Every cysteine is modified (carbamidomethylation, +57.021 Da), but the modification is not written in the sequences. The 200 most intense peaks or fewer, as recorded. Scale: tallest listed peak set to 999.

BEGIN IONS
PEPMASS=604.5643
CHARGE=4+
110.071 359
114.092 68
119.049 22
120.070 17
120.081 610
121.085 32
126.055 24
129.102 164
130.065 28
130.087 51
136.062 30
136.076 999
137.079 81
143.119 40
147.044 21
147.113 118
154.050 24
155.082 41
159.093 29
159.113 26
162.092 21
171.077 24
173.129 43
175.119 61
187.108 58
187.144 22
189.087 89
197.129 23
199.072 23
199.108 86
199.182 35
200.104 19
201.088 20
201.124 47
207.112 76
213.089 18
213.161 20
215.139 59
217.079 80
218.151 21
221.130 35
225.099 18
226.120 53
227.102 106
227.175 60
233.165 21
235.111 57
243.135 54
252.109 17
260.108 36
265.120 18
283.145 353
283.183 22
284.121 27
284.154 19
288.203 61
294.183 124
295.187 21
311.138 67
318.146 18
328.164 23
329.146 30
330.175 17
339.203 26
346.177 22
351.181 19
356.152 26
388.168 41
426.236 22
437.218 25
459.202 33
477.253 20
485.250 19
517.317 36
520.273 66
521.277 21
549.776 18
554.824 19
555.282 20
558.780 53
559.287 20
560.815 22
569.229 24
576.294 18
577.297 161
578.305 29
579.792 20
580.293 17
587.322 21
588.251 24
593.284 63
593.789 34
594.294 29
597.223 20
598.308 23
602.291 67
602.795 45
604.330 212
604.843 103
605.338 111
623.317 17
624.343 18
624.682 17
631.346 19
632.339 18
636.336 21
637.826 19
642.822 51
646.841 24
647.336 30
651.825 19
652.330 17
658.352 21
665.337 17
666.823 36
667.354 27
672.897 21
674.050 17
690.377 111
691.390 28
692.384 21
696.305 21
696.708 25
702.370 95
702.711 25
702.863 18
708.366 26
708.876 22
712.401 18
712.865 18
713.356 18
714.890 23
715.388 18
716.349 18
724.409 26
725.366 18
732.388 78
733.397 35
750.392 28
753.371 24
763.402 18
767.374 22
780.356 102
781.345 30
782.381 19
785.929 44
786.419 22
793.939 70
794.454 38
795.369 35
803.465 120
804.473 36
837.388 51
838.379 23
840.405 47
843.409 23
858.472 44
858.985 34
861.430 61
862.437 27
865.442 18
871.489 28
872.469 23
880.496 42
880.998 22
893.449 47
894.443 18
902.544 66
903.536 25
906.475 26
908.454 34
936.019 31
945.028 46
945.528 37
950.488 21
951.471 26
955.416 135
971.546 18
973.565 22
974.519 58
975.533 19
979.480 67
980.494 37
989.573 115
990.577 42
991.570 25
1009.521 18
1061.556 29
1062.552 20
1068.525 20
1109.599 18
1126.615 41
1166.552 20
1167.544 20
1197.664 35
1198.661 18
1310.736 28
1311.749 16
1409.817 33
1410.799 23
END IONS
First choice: YFSEEGGHVVLAHSVLLGPEFK (prob. 0.99)
Formula: C113H167N27O32
Calculated monoisotopic mass: 2414.2270 Da
Explained intensity: 49%
From protein: Laminin subunit alpha-3 (LAMA3, Q16787)
Residues: 3160-3181
Species: Homo sapiens
Neutral mass: 2414.228 Da
Peptide ends: one end was not made by the enzyme
Fragment matches:
| m/z | ion |
|---|---|
| 147.113 | y1+ |
| 294.183 | y2+ |
| 520.273 | y4+ |
| 577.297 | y5+ |
| 690.377 | y6+ |
| 803.465 | y7+ |
| 902.544 | y8+ |
| 989.573 | y9+ |
| 1126.615 | y10+ |
| 1197.664 | y11+ |
| 1310.736 | y12+ |
| 1409.817 | y13+ |
| 880.496 | y17++ |
| 587.322 | y17+++ |
| 945.028 | y18++ |
| 1009.521 | y19++ |
| 702.370 | y20+++ |
| 311.138 | b2+ |
| 129.102 | y1-H2O+ |
| 130.087 | y1-NH3+ |
| 971.546 | y9-H2O+ |
| 1109.599 | y10-NH3+ |
| 871.489 | y17-H2O++ |
| 936.019 | y18-H2O++ |
| 283.145 | a2+ |
| 155.082 | GP internal |
| 159.113 | SV-CO internal |
| 187.108 | SV internal |
| 199.108 | PE-CO internal |
| 199.182 | LL-CO internal |
| 213.161 | VL internal |
| 225.099 | HS internal |
| 227.102 | PE internal |
| 227.175 | LL internal |
| 252.109 | GGH internal |
| 284.121 | GPE internal |
| 110.071 | immonium H |
| 120.081 | immonium F |
| 136.076 | immonium Y |
| 121.085 | immonium F M+1 |
| 137.079 | immonium Y M+1 |
| 295.187 | y2+ M+1 |
| 521.277 | y4+ M+1 |
| 578.305 | y5+ M+1 |
| 702.711 | y20+++ M+1 |
| 804.473 | y7+ M+1 |
| 880.998 | y17++ M+1 |
| 945.528 | y18++ M+1 |
| 990.577 | y9+ M+1 |
| 1198.661 | y11+ M+1 |
| 1311.749 | y12+ M+1 |

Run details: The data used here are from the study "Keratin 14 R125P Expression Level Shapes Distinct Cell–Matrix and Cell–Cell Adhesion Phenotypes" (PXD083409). The sample material stems from Homo sapiens. The study asks how the expression level of the dominant keratin 14 R125P mutation, which causes epidermolysis bullosa simplex, reshapes the adhesome and matrisome. Integrin adhesion complexes were isolated from isogenic human keratinocyte lines expressing defined ratios of wild-type and mutant K14 and quantified by label-free spectral-count proteomics. Sample conditions: material: integrin adhesion complexes from keratinocytes; time: 72 h culture; extract: DTBP-crosslinked integrin adhesion complex isolation, in-gel trypsin digestion. Digestion: trypsin. Mass spectrometer used: Q Exactive HF.